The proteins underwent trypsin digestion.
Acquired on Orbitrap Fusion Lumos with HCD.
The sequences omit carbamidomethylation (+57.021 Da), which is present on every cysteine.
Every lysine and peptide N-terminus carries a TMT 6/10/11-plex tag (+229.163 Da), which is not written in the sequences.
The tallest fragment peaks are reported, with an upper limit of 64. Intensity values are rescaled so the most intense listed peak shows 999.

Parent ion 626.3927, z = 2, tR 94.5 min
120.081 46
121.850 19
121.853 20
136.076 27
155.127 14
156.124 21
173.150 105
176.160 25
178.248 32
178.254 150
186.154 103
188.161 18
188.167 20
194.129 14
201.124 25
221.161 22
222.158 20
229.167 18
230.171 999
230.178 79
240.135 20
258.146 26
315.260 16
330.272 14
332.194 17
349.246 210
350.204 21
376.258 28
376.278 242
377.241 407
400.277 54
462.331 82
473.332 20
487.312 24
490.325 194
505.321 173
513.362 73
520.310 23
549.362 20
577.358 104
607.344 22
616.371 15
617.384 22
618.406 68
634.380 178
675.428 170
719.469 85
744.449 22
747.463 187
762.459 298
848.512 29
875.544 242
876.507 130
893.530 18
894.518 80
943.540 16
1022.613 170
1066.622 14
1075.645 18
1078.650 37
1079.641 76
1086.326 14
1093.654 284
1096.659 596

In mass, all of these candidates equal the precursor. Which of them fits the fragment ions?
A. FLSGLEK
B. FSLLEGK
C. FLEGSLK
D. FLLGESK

Answer: A

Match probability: 0.99
Peak identities: 376.278 is y1, 505.321 is y2, 618.406 is y3, 675.428 is y4, 762.459 is y5, 875.544 is y6, 377.241 is b1, 490.325 is b2, 577.358 is b3, 634.380 is b4, 747.463 is b5, 876.507 is b6, 487.312 is y2-H2O, 744.449 is y5-H2O, 616.371 is b4-H2O, 349.246 is a1, 462.331 is a2, 549.362 is a3, 719.469 is a5, 848.512 is a6, 617.384 is precursor-H2O(2+), 201.124 is internal-LS, 240.135 is internal-LSG-H2O, 258.146 is internal-LSG, 120.081 is F immonium, 230.171 is intact tag